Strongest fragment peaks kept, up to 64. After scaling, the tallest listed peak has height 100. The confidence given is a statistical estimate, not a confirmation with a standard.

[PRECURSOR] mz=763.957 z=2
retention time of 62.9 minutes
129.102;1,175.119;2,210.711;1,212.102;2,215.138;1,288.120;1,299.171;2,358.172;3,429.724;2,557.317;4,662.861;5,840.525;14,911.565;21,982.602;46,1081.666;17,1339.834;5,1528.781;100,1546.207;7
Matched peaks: y1 (175.119) | b3 (299.171) | y8 (840.525) | y9 (911.565) | y10 (982.602) | y11 (1081.666)
Rank 1: VAQFVAAGLPVVVTR
Reliability: fairly high, 90%
Calculated mass: 1525.8980 Da
Intensity explained: 43%
Precursor neutral mass: 1525.899 Da
Stretches of unproven order: V1-Q3, G8-T14

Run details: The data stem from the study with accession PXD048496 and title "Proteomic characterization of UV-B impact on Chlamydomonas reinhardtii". The specimen is from Chlamydomonas reinhardtii. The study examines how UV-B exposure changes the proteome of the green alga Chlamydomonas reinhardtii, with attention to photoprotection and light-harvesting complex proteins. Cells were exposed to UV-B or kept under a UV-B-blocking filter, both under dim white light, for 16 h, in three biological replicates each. Sample details: material: cells, membrane-enriched pellet; treatment: UV-B; time: 16 h; medium: High Salt Medium. Proteins were digested with trypsin. Tandem mass spectra were obtained on Q Exactive HF.